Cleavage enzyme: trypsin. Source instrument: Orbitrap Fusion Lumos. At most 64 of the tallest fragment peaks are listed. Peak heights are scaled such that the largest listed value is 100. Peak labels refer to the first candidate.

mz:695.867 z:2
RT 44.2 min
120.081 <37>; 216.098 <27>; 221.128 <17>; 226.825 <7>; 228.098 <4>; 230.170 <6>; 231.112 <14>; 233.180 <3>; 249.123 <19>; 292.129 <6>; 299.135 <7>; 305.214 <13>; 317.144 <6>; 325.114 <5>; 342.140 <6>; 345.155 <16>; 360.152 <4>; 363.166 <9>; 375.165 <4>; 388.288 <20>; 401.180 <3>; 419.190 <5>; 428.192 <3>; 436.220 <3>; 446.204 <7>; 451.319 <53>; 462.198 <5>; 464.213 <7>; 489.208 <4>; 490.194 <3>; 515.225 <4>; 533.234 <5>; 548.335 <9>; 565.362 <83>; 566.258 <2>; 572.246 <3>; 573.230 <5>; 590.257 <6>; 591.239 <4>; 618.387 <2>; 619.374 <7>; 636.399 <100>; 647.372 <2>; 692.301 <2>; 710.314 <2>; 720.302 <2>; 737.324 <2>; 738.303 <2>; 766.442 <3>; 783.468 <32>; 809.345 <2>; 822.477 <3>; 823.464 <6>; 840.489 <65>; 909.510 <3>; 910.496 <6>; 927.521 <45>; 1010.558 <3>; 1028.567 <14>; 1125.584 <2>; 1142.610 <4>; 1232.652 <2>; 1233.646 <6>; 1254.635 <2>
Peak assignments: y1 +K[TMTpro] = 451.319, y2 +N = 565.362, y3 +A = 636.399, y4 +F = 783.468, y5 +G = 840.489, y6 +S = 927.521, y7 +T = 1028.567, y8 +N = 1142.610, b2 +FT = 249.123, b3 +N = 363.166, b4 +T = 464.213, y2-NH3 = 548.335, y3-H2O = 618.387, y3-NH3 = 619.374, y4-NH3 = 766.442, y5-NH3 = 823.464, y6-H2O = 909.510, y6-NH3 = 910.496, y7-H2O = 1010.558, y8-NH3 = 1125.584, b2-H2O = 231.112, b3-H2O = 345.155, b4-H2O = 446.204, b5-H2O = 533.234, b6-H2O = 590.257, b6-NH3 = 591.239, b7-H2O = 737.324, b7-NH3 = 738.303, b8-NH3 = 809.345, a2 = 221.128, a4 = 436.220, TN internal = 216.098, SGF internal = 292.129, TNT-H2O internal = 299.135, TNT internal = 317.144, NTSG internal = 360.152, imm(F) = 120.081, whole tag = 305.214
Hits:
1. FTNTSGFANK[TMTpro] (0.99)
Formula: C56[13C]7H96N14[15N]2O19
Theoretical neutral mass: 1389.7213 Da
Intensity explained: 85%
Bonds covered: 8 of 9
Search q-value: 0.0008
Observed mass: 1389.719 Da
Stretches of unproven order: F1-T2